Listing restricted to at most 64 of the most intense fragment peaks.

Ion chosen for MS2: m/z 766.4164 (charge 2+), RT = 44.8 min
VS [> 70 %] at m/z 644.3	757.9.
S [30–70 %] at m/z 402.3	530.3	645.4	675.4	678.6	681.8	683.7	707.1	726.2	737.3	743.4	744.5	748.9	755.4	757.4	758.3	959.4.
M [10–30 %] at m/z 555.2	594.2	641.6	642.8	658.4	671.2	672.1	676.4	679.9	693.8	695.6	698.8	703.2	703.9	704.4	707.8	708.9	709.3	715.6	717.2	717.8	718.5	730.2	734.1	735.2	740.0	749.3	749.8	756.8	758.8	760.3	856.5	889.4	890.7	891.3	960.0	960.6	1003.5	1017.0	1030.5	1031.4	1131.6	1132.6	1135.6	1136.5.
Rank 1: VTSLTACLVNQNLR
Estimated confidence: almost certain, 99%
Other candidates: none close
Elemental formula: C64H114N20O21S
Calculated mass: 1530.8188 Da
Precursor error: -0.4 ppm
Matched intensity: 26%
Backbone bonds with an ion: 8 of 13
Protein match: Thy-1 membrane glycoprotein (Thy1, P01831)
Residues: 22-35
Protein's organism: Mus musculus
Observed mass: 1530.818 Da
Residues whose order the peaks leave open: V1-L4, N12-R14
Peaks accounted for:
402.3  y3+
530.3  y4+
644.3  y5+
743.4  y6+
856.5  y7+
959.4  y8+
1030.5  y9+
1131.6  y10+
658.4  b7-H2O+
757.4  precursor-H2O++
645.4  y5+ iso1
1031.4  y9+ iso1
1132.6  y10+ iso1

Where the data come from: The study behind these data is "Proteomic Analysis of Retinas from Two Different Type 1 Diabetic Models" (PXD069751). The sample comes from Mus musculus. Sample conditions: material: retina. The protein sample was treated with trypsin for digestion. Data were collected with CID fragmentation on Orbitrap Eclipse. Expect fragment mass errors of up to 0.5 m/z.